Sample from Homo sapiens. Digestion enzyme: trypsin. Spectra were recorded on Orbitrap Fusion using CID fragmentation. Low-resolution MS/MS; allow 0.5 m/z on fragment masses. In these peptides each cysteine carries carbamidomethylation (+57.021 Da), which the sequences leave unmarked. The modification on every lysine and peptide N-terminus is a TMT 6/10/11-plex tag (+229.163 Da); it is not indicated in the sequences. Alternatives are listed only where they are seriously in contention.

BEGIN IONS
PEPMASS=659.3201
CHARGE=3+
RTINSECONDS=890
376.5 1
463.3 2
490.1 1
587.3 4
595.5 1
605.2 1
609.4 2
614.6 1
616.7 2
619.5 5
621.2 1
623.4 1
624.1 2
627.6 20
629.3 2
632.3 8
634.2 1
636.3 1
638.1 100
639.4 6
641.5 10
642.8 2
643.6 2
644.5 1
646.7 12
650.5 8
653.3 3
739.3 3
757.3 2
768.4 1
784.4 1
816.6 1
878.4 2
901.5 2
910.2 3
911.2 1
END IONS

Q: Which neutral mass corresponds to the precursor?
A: Subtract 1.00728 from the m/z and multiply the result by 3: 1974.938 Da.

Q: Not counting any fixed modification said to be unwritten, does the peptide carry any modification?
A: Yes. To be listed: oxidation on M3.

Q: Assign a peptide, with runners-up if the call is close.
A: DKM[Oxidation]EGSDFESSGGR, probability 0.98

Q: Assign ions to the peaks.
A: b7(2+) at 619.5, y12(2+) at 638.1, p-H2O(3+) at 653.3, y7 at 739.3, b9(2+) at 757.3

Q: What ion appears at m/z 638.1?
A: The peak at m/z 638.1 belongs to y12(2+), i.e. the last 12 residues (MEGSDFESSGGR), charge 2+.

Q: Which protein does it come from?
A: Inhibitor of growth protein 5 (ING5, Q8WYH8), residues 113 to 126.

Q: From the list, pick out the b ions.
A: b7 and b9.